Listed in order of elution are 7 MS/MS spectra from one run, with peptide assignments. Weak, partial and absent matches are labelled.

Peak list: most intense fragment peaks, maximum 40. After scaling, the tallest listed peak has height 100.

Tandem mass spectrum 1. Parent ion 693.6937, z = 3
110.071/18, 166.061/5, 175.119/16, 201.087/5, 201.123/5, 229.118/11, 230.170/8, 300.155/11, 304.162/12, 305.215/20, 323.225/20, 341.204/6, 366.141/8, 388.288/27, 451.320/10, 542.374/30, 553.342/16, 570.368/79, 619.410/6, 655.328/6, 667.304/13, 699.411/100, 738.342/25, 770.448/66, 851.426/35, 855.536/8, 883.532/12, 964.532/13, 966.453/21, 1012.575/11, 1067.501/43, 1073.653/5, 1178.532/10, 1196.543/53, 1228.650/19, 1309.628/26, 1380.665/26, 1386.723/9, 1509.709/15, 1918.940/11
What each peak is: 175.119 is y1 +R, 304.162 is y2 +E, 667.304 is y5 +AYE, 738.342 is y6 +A, 851.426 is y7 +I, 966.453 is y8 +D, 1067.501 is y9 +T, 1196.543 is y10 +E, 1309.628 is y11 +I, 1380.665 is y12 +A, 1509.709 is y13 +E, 570.368 is b2 +K[TMTpro]H, 699.411 is b3 +E, 770.448 is b4 +A, 883.532 is b5 +I, 1012.575 is b6 +E, 1228.650 is b8 +TD, 1178.532 is y10-18, 553.342 is b2-17, 341.204 is b3-18^2, 542.374 is a2, 855.536 is a5, 201.087 is int. EA, 201.123 is int. DI-28, 229.118 is int. DI, 300.155 is int. DIA, 110.071 is imm H, 305.215 is tag ion
Ranking:
  K[TMTpro]HEAIETDIAAYEER (0.99)
Theoretical neutral mass: 2078.0605 Da
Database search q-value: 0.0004
Measured neutral mass: 2078.059 Da

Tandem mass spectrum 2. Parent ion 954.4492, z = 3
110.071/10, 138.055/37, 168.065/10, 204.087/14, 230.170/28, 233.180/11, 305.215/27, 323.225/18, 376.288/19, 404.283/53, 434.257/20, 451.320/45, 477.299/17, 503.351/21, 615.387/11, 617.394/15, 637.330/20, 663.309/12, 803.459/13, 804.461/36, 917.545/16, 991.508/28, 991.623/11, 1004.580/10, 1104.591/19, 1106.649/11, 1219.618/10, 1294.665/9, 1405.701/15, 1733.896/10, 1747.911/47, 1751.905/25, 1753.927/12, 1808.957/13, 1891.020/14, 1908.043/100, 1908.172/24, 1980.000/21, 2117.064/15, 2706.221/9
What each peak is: 451.320 is y1 +K[TMTpro], 991.623 is y6, 1106.649 is y7 +D, 1980.000 is y15, 2117.064 is y16 +H, 434.257 is b1 +[TMTpro]-E, 110.071 is imm H, 305.215 is tag ion
Ranking:
  [TMTpro]-EC[Carbamidomethyl]C[Trioxidation]HGDLLEC[Carbamidomethyl]ADDRAELAK[TMTpro] (0.35)
  anything else (0.65)
Measured neutral mass: 2860.326 Da

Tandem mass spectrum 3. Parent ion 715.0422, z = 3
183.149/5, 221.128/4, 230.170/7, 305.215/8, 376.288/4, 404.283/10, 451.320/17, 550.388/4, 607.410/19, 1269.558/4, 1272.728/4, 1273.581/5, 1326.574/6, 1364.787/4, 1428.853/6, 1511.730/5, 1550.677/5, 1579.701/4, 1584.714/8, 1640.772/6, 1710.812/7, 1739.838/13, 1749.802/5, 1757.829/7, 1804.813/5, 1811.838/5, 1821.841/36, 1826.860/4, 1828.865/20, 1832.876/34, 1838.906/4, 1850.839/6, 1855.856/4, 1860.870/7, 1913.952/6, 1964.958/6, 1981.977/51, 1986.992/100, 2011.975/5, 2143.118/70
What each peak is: 451.320 is y1 +K[TMTpro], 550.388 is y2 +V, 607.410 is y3 +G, 1269.558 is b13, 1326.574 is b14 +G, 221.128 is a2, 2143.118 is parent, 305.215 is tag ion
Ranking:
  TFC[Carbamidomethyl]IPHGGGGPGMGPIGVK[TMTpro] (0.90)
Theoretical neutral mass: 2142.1039 Da
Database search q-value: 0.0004
Measured neutral mass: 2142.105 Da

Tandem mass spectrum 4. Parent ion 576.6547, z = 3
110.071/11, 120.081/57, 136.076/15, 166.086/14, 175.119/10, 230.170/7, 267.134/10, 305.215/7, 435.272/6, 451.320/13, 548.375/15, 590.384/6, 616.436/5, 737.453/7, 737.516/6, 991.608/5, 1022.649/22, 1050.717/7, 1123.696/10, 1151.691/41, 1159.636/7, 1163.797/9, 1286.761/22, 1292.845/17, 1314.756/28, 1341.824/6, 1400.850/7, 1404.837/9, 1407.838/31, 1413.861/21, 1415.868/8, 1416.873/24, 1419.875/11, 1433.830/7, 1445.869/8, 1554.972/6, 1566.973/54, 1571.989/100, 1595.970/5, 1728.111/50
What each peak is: 166.086 is y1 +F, 267.134 is y2 +T, 737.516 is b1 +[TMTpro]-K[TMTpro], 1022.649 is b4 +IGD, 1151.691 is b5 +E, 1314.756 is b6 +Y, 1123.696 is a5, 1286.761 is a6, 120.081 is imm F, 136.076 is imm Y, 305.215 is tag ion
Ranking:
  [TMTpro]-K[TMTpro]IGDEYFTF (0.99)
Theoretical neutral mass: 1726.9427 Da
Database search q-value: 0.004
Measured neutral mass: 1726.942 Da

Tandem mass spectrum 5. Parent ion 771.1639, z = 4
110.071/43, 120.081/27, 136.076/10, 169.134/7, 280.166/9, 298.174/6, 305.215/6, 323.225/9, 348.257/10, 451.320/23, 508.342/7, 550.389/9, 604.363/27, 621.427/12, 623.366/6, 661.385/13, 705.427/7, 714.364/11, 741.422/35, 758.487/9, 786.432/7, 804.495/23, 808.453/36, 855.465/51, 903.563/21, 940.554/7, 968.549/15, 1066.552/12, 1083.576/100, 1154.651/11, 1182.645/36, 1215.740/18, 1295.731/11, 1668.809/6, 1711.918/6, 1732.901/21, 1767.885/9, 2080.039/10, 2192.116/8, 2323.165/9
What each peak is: 451.320 is y1 +K[TMTpro], 550.389 is y2 +V, 621.427 is y3 +A, 758.487 is y4 +H, 1732.901 is y14, 661.385 is b4, 808.453 is b5 +F, 2080.039 is b18, 110.071 is imm H, 120.081 is imm F, 305.215 is tag ion
Ranking:
  [TMTpro]-VEGAFPVTMLPGDGVGPELMHAVK[TMTpro] plus a sodium ion in place of a proton (+21.982 Da), site not determined (0.40)
  anything else (0.60)
Measured neutral mass: 3080.626 Da

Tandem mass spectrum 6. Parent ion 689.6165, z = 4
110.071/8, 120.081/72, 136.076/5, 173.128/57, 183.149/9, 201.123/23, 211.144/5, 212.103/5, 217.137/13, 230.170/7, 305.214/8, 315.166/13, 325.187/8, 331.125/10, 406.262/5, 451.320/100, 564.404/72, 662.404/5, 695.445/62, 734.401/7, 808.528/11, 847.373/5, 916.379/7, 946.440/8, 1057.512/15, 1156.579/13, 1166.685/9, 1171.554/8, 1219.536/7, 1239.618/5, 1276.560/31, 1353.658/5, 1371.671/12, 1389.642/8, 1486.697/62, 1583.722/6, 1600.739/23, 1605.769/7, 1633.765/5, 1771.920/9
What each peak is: 451.320 is y1 +K[TMTpro], 564.404 is y2 +L, 695.445 is y3 +M, 808.528 is y4 +I, 201.123 is b2 +SI, 315.166 is b3 +N, 1371.671 is b13, 1353.658 is b13-18, 173.128 is a2, 183.149 is int. PL-28, 211.144 is int. PL, 212.103 is int. NP, 325.187 is int. INP, 331.125 is int. TND, 110.071 is imm H, 120.081 is imm F, 136.076 is imm Y, 305.214 is tag ion
Ranking:
  SINPLGGFVHYGEVTNDFIMLK[TMTpro] (0.90)
Theoretical neutral mass: 2754.4376 Da
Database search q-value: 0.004
Measured neutral mass: 2754.437 Da

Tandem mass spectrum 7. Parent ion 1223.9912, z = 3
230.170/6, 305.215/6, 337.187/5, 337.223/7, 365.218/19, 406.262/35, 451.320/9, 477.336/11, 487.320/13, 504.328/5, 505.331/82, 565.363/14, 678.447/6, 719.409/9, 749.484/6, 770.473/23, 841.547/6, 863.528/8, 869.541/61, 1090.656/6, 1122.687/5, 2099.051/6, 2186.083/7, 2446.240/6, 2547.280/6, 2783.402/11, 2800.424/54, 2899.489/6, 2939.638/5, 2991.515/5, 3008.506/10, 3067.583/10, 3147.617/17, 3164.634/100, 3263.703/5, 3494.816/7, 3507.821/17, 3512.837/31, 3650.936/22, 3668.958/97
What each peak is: 451.320 is y1 +K[TMTpro], 565.363 is y2 +N, 678.447 is y3 +I, 749.484 is y4 +A, 863.528 is y5 +N, 1090.656 is y7 +NL, 406.262 is b1 +[TMTpro]-T, 505.331 is b2 +V, 770.473 is b5 +PPA, 869.541 is b6 +V, 1122.687 is b9 +PGV, 2783.402 is y24-18, 3147.617 is y28-18, 487.320 is b2-18, 477.336 is a2, 841.547 is a6, 365.218 is int. VPPA, 305.215 is tag ion
Ranking:
  [TMTpro]-TVPPAVPGVTFLSGGQSEEEASINLNAINK[TMTpro] with a sodium ion in place of a proton (+21.982 Da) (unlocalised) (0.40)
  anything else (0.60)
Measured neutral mass: 3668.952 Da

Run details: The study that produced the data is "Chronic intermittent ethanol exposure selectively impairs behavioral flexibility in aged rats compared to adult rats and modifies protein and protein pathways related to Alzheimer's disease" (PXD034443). The origin of the sample is Rattus norvegicus. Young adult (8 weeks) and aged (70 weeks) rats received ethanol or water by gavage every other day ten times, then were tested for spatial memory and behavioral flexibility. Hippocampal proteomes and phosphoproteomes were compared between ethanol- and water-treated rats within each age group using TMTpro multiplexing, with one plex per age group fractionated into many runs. Recorded for this sample: material: hippocampus; time: young adult (8 weeks old at start); tmt mix: ethanol gavage and water gavage rats; fraction: 6. Digest: trypsin. Run on Q Exactive HF.